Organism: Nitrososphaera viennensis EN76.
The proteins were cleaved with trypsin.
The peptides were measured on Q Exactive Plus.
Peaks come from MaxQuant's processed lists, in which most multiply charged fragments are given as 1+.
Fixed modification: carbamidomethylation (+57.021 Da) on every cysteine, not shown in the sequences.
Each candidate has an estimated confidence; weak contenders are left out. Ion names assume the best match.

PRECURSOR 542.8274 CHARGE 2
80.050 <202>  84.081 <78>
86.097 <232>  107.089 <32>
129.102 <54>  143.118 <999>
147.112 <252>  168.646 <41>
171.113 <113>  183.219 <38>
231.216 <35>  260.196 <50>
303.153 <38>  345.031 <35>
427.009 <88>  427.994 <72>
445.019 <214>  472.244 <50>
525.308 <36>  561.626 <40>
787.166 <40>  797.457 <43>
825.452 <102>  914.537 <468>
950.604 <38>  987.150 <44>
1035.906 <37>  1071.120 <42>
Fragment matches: imm. K-NH3 84.08, imm. L/I 86.10, y1-H2O+ 129.10, a2+ 143.12, y1+ 147.11, b2+ 171.11, y2+ 260.20, a9+ 797.46, b9+ 825.45, y9+ 914.54
Suggested sequence: GIGSTRPGVLK
ID confidence: 90%
Molecular formula: C47H85N15O14; Bond coverage: 3 of 10; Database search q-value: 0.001